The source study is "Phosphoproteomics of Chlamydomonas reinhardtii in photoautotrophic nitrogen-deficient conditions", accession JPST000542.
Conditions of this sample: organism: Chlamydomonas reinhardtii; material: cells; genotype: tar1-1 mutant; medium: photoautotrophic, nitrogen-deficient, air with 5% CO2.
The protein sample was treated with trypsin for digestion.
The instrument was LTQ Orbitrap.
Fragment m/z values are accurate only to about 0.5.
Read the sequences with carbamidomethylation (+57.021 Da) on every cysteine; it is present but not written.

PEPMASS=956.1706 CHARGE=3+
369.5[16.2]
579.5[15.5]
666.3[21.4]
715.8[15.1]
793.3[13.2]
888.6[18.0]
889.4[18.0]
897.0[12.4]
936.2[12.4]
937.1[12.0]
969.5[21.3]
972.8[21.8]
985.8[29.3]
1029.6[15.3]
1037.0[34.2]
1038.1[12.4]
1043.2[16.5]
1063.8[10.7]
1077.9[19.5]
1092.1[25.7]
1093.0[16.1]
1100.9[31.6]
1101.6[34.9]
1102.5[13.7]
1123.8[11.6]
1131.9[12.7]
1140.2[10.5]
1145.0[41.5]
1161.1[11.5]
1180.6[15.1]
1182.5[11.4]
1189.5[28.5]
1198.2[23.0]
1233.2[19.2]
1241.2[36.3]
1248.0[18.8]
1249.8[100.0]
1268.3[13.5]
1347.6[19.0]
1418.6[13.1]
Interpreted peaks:
369.5: y3
579.5: y5
666.3: y6
985.8: y19(2+)
1145.0: b24(2+)
1198.2: y24(2+)
1248.0: y25(2+)
1249.8: b26(2+)
Ranked matches:
1) TTAVVPVAASPGPGLVTATSET[Phospho]LSPLPPR (prob. 25%)
2) TTAVVPVAAS[Phospho]PGPGLVTATSETLSPLPPR (prob. 20%)
3) TTAVVPVAASPGPGLVTATS[Phospho]ETLSPLPPR (prob. 20%)
4) TTAVVPVAASPGPGLVTAT[Phospho]SETLSPLPPR (prob. 10%)
Too few site-determining ions to place the modification firmly.